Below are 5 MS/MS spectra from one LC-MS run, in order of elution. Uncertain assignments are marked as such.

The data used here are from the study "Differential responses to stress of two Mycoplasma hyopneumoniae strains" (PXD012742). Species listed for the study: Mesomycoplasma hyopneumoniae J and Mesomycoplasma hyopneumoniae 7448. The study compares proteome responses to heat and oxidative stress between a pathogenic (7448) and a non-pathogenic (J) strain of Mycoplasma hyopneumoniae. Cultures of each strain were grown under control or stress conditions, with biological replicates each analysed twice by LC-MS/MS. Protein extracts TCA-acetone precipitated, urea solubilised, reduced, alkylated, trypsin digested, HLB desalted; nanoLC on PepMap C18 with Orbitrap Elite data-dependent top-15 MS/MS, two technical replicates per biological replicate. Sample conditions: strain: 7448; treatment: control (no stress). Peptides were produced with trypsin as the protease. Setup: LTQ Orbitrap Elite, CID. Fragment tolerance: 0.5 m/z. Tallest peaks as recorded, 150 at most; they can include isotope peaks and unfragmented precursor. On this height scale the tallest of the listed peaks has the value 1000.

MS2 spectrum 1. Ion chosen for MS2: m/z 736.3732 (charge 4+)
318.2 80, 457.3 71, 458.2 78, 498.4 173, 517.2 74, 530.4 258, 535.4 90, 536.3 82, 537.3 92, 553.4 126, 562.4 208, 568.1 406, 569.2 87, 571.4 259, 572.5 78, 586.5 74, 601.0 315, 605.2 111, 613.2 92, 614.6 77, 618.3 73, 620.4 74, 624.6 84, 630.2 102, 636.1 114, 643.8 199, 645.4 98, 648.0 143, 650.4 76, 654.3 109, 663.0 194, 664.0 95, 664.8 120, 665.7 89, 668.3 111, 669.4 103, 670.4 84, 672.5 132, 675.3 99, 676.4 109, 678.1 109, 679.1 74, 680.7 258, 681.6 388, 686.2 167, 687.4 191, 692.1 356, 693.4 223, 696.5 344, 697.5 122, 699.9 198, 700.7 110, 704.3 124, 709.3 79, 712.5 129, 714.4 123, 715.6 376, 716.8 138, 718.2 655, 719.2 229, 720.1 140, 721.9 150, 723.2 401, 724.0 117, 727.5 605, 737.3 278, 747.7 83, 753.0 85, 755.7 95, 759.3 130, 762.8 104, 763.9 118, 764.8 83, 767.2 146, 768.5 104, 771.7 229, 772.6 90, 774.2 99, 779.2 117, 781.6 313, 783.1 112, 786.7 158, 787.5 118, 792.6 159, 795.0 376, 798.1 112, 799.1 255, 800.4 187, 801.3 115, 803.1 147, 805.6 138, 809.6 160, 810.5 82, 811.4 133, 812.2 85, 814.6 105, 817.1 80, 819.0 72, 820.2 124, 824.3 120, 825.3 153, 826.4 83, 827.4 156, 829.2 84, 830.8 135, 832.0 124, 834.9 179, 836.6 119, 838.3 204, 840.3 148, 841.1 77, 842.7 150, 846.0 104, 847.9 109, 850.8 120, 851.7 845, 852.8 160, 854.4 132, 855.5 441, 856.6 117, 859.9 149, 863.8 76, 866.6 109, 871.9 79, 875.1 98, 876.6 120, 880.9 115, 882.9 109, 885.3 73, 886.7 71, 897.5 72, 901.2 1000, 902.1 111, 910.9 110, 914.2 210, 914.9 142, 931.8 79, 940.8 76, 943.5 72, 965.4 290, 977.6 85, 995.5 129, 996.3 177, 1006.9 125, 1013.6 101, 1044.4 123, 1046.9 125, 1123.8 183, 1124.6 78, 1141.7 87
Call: unknown

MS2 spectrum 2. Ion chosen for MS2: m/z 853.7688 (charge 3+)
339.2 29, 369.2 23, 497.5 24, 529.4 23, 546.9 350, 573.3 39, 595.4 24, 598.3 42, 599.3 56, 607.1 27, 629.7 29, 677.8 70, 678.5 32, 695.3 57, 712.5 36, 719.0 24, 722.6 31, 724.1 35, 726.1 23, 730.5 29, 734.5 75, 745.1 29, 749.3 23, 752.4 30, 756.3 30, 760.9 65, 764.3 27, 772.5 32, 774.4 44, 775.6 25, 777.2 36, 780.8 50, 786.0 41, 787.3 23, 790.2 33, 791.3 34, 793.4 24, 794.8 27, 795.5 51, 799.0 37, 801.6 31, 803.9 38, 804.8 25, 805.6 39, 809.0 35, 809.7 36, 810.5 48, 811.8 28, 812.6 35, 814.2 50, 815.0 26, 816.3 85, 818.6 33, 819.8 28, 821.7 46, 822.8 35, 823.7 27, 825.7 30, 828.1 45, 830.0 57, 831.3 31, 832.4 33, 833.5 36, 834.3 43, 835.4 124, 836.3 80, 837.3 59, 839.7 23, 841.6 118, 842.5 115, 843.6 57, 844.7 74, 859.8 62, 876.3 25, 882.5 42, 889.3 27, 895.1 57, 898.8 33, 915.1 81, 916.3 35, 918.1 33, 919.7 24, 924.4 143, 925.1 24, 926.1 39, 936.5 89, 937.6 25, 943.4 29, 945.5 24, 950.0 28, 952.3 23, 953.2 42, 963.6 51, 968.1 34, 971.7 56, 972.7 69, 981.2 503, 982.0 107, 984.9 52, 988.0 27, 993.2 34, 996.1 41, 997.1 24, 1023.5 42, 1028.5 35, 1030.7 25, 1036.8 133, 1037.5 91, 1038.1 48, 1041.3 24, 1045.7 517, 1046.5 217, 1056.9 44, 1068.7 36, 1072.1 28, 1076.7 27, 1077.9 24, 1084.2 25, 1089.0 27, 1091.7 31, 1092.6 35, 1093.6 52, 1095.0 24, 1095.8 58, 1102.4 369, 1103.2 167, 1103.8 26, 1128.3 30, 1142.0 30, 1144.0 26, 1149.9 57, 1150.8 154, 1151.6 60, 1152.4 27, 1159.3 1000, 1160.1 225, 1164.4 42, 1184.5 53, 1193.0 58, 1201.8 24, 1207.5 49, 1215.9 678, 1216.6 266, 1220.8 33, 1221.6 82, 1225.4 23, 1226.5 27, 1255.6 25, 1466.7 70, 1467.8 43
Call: KLNLENESYIFDRSGYLFHGR as its M+1 isotope (60%); alternatively KLNLEN[+0.9840]ESYIFDRSGYLFHGR (20%); alternatively KLN[+0.9840]LENESYIFDRSGYLFHGR (20%)
Marked peaks (top candidate): 369.2 -> y3, 598.3 -> b5, 816.3 -> y13 2+, 841.6 -> b7, 915.1 -> y15-H2O 2+, 924.4 -> y15 2+, 936.5 -> y8, 937.6 -> y8 isotope, 981.2 -> y16 2+, 1036.8 -> y17-H2O 2+, 1045.7 -> y17 2+, 1092.6 -> y9, 1102.4 -> y18 2+, 1159.3 -> y19 2+, 1207.5 -> y10, 1215.9 -> y20 2+, 1466.7 -> b12

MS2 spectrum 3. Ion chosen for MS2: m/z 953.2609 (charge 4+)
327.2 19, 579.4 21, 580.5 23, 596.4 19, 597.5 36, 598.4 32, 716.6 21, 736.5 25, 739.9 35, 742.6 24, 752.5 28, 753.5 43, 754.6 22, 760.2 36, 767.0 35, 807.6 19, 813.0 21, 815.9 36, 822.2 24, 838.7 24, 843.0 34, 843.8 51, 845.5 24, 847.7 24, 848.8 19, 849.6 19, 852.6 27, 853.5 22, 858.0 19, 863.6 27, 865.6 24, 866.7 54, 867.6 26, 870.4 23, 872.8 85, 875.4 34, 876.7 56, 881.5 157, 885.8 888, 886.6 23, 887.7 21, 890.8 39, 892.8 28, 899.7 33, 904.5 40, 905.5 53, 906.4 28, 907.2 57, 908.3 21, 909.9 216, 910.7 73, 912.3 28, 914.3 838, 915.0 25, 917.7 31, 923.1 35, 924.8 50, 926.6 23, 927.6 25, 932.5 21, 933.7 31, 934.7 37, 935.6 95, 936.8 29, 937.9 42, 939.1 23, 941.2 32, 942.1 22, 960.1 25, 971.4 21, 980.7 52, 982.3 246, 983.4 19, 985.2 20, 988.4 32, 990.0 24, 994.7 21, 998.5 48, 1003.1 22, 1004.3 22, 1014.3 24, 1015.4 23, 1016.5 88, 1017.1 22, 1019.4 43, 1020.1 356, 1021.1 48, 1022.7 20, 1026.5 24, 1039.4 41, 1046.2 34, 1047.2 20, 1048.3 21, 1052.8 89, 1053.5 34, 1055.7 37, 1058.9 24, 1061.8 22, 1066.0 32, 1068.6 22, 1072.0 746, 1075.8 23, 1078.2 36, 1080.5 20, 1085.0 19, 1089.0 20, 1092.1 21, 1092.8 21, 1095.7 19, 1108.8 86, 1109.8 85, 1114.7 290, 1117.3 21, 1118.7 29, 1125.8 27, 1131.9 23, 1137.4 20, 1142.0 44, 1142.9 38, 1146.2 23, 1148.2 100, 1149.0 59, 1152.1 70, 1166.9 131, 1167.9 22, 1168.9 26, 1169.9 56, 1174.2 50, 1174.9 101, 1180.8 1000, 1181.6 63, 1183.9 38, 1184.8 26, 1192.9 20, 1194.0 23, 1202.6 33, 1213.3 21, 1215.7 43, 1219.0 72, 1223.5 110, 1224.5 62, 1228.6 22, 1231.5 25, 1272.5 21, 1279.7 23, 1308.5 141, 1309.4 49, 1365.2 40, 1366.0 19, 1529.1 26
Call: GVNPTQGVISQLGLIDSVAFKPSIAN[+0.9840]FTSDYQSVKK (45%); alternatively GVNPTQGVISQ[+0.9840]LGLIDSVAFKPSIANFTSDYQSVKK (25%); alternatively GVNPTQGVISQLGLIDSVAFKPSIANFTSDYQSVKK as its M+1 isotope (5%); alternatively anything else (25%)
Marked peaks (top candidate): 752.5 -> y6, 753.5 -> b8, 754.6 -> b8 isotope, 872.8 -> y24 3+, 881.5 -> b18-H2O 2+ or b18-NH3 2+, 935.6 -> b10-H2O, 936.8 -> b10-H2O isotope, 982.3 -> y27 3+, 1016.5 -> y18 2+, 1020.1 -> y28 3+, 1072.0 -> y30 3+, 1114.7 -> y31 3+, 1166.9 -> y21 2+, 1180.8 -> y33 3+, 1202.6 -> y10, 1223.5 -> y22 2+, 1308.5 -> y24 2+

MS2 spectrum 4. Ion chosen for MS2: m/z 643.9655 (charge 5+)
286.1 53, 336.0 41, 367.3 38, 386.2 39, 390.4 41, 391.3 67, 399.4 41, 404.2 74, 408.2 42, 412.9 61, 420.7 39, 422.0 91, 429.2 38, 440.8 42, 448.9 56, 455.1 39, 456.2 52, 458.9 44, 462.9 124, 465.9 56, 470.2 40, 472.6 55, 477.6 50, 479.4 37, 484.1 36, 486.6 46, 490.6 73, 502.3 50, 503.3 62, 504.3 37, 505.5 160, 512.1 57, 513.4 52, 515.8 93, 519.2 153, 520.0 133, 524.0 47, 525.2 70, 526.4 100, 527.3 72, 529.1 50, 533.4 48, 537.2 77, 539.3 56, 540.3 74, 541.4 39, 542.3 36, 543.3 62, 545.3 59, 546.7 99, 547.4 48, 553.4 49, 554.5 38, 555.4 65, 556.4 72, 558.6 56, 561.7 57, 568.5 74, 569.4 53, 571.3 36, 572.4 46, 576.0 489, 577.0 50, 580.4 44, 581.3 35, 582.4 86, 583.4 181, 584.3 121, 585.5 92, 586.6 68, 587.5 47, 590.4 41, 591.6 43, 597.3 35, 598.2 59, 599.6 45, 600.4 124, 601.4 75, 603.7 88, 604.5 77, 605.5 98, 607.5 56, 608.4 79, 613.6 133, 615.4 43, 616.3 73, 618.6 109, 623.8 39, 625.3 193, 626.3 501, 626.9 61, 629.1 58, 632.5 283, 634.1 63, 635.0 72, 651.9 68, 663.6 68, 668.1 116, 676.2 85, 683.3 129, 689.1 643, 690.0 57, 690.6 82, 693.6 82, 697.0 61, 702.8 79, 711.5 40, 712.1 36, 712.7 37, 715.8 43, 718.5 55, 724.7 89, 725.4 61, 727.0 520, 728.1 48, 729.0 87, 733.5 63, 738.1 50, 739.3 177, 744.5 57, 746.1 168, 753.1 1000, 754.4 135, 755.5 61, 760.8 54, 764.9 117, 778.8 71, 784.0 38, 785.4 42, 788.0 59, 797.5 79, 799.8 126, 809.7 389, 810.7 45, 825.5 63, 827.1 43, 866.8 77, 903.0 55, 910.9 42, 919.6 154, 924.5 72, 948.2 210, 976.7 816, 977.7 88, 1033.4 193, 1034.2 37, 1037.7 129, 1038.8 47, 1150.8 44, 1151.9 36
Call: AVDPSIKNVIIIGGGYIGIELLEAFHKYGK as its M+1 isotope (98%)
Marked peaks: 367.3 -> y3, 462.9 -> b9 2+, 576.0 -> b11 2+, 583.4 -> b6, 613.6 -> y16 3+, 632.5 -> y5, 668.1 -> y11 2+, 689.1 -> y19 3+, 711.5 -> b7, 724.7 -> y12 2+, 727.0 -> y20 3+, 753.1 -> y13 2+, 799.8 -> b16 2+, 809.7 -> y14 2+, 825.5 -> b8, 919.6 -> y16 2+, 924.5 -> b9, 948.2 -> y17 2+, 976.7 -> y18 2+, 1033.4 -> y19 2+, 1037.7 -> b10, 1038.8 -> b10 isotope, 1150.8 -> b11, 1151.9 -> b11 isotope

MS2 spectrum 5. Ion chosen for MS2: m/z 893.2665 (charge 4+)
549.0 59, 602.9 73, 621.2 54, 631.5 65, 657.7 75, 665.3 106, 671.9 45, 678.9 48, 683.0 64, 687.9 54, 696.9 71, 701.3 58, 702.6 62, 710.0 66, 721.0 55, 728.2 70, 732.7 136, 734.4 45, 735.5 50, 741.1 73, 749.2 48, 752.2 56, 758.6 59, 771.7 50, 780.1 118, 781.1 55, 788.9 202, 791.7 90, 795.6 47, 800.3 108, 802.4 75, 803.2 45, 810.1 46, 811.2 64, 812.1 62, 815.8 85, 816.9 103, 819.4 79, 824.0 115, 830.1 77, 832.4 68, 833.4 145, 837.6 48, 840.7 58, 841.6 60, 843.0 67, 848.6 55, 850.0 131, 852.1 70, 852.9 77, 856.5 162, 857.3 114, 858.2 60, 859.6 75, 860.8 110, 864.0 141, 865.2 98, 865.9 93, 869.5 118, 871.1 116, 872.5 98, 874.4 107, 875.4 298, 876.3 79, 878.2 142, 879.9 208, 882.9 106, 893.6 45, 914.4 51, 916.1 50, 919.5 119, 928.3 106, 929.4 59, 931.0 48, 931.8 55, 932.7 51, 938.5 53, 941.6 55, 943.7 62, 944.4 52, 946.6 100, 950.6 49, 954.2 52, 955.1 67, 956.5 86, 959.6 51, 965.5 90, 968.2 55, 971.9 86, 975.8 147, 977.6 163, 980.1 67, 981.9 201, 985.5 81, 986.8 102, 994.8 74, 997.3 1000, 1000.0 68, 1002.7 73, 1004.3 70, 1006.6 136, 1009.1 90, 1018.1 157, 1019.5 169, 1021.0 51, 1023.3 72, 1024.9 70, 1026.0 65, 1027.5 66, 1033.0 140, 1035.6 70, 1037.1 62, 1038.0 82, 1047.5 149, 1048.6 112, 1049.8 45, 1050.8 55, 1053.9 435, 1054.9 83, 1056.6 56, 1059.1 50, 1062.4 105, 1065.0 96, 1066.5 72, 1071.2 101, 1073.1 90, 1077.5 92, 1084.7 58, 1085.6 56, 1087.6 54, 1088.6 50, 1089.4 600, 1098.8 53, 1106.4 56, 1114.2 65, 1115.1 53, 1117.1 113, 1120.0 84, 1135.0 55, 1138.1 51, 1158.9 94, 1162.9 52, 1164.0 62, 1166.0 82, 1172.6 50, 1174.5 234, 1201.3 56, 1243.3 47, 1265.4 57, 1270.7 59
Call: KVGMSQLFTTEGIAIPVSIIEVPENIVTKIITK as its M+1 isotope (40%); alternatively KVGMSQLFTTEGIAIPVSIIEVPEN[+0.9840]IVTKIITK (10%); alternatively anything else (50%)
Marked peaks (top candidate): 732.7 -> b14 2+, 788.9 -> b15 2+, 874.4 -> b8-NH3, 997.3 -> y18 2+, 1053.9 -> y19 2+, 1089.4 -> y20 2+, 1174.5 -> y22 2+